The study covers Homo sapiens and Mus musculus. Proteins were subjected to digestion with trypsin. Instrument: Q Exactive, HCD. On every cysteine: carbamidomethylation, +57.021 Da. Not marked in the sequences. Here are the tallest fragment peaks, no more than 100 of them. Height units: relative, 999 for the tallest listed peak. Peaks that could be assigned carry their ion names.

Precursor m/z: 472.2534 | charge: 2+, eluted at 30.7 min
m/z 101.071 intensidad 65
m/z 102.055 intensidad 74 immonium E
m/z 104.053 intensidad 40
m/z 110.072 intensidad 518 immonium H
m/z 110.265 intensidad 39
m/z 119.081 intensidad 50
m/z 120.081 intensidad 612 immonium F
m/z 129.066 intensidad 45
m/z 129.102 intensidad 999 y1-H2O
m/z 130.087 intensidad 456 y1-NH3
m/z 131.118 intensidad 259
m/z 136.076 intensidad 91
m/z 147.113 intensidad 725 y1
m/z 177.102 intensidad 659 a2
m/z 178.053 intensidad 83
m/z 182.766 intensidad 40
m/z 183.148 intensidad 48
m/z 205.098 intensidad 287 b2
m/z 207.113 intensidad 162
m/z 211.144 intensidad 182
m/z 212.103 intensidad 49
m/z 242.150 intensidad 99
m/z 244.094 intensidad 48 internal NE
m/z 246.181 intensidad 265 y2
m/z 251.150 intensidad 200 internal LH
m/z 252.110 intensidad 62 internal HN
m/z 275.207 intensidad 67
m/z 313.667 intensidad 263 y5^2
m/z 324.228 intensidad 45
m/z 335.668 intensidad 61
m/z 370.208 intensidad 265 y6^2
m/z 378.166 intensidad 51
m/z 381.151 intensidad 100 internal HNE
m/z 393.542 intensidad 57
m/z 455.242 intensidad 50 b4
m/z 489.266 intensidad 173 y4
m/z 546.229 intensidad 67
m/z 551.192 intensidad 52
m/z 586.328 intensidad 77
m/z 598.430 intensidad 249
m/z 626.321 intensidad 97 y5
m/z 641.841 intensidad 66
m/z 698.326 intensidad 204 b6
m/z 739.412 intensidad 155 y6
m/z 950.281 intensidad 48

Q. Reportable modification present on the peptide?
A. No reportable modification.

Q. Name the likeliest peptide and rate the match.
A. GFLHNEVK
Probability: 0.99

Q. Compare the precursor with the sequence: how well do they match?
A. Compared with the calculated m/z (472.2534), the error amounts to -0.1 ppm.

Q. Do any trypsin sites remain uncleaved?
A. No site was missed.

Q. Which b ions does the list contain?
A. b2, b4 and b6.

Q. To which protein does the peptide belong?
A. Proteoglycan 4 (Prg4, Q9JM99, Mus musculus), residues 981 to 988.